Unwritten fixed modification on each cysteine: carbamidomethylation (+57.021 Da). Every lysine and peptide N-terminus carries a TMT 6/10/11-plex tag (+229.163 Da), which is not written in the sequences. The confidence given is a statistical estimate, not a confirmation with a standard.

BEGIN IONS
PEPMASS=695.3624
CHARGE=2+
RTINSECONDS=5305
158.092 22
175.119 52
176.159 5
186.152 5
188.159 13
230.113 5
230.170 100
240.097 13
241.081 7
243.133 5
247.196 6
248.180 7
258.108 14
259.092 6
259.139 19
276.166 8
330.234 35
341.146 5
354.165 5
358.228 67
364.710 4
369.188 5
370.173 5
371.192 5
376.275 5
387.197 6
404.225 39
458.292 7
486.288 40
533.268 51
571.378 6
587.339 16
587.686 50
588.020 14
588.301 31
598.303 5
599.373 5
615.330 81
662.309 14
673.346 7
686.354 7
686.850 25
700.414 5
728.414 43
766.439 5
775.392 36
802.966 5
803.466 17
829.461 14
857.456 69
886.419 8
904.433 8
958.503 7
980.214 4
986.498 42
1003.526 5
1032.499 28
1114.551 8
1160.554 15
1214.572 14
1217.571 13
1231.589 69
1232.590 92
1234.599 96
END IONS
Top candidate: QQELEEQTR
Match confidence: 99%
Modifications: only the fixed ones; Calculated monoisotopic mass: 1388.7099 Da; Matched intensity: 64%; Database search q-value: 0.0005; Source protein: Moesin (MSN, P26038); Neutral mass: 1388.710 Da; Termini: one end was not made by the enzyme
Matched peaks:
175.119  y1
276.166  y2
404.225  y3
533.268  y4
662.309  y5
775.392  y6
904.433  y7
1032.499  y8
358.228  b1
486.288  b2
615.330  b3
728.414  b4
857.456  b5
986.498  b6
1114.551  b7
158.092  y1-17
259.139  y2-17
387.197  y3-17
886.419  y7-18
598.303  b3-17
330.234  a1
458.292  a2
587.339  a3
700.414  a4
829.461  a5
958.503  a6
686.354  parent-18(2+)
686.850  parent-17(2+)
230.113  internal QT
240.097  internal QE-18
241.081  internal EE-18
243.133  internal EL
258.108  internal QE
259.092  internal EE
371.192  internal QEL
230.170  tag ion

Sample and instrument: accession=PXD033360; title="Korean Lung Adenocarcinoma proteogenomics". Species of origin: Homo sapiens. Recorded for this sample: material: lung tissue; clinical group: never-smoker lung adenocarcinoma without EGFR or ALK alteration; extract: tryptic peptides, high-pH reversed-phase fraction, global proteome; fraction: 22. Proteolysis: trypsin. Recorded with HCD fragmentation (instrument: Q Exactive).